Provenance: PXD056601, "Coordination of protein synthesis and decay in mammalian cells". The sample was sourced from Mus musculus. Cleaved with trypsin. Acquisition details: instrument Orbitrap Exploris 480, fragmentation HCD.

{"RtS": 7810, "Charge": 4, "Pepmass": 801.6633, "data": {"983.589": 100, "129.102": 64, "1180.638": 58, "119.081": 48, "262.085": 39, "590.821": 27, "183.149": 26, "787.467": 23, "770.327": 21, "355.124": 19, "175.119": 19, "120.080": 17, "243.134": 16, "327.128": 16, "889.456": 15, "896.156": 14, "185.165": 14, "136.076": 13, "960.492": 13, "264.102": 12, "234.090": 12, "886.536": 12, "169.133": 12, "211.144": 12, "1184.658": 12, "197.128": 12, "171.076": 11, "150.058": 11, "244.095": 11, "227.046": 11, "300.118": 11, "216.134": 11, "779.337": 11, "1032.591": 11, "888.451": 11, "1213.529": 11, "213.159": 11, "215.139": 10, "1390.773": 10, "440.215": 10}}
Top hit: TC(+57.02)EQSMVEQLDKLLNDTSKPVGLLLSER (uncertain, 60%)
Precursor neutral mass: 3202.624 Da
Peak identities: 175.119 = y1 | 787.467 = y7 | 886.536 = y8 | 983.589 = y9 | 1184.658 = y21++ | 262.085 = b2 | 234.090 = a2